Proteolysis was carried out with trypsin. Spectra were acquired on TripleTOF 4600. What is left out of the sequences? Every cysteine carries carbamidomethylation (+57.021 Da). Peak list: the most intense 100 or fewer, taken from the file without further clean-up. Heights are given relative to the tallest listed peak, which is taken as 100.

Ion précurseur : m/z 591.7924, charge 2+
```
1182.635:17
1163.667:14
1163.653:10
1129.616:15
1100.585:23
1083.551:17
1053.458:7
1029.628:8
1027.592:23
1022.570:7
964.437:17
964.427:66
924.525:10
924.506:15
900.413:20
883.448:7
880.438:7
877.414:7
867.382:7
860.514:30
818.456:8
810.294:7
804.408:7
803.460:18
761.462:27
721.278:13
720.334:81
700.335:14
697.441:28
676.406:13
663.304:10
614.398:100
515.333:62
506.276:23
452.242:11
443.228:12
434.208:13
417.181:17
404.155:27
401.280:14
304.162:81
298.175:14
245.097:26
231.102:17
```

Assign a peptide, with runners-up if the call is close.
EEYM(ox)VNLIR
Certainty: 95%

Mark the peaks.
401.280 = y3, 515.333 = y4, 614.398 = y5, 924.506 = y7, 697.441 = y6-CH4SO, 231.102 = a2